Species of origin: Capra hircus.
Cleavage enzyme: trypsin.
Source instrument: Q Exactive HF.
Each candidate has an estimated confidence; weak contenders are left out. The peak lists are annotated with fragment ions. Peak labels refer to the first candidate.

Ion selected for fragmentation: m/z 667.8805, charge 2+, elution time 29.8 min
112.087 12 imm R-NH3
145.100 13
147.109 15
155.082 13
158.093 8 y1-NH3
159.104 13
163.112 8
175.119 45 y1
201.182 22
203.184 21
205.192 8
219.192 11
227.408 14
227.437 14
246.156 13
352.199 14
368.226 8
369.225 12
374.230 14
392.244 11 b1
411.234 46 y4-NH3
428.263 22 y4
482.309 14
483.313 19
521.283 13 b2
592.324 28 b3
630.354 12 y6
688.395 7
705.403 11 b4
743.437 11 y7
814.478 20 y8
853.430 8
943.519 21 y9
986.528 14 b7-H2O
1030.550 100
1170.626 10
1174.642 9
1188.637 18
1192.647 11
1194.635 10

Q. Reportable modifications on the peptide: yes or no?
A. Yes, the peptide is modified: an iTRAQ 8-plex tag on the N-terminus.

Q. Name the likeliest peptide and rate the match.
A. {"[+304.2054]-SEAITTPGVR": "very strong, 99%"}

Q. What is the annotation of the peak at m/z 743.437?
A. The identity of the m/z 743.437 peak is y7: the last 7 residues (ITTPGVR), charge 1+.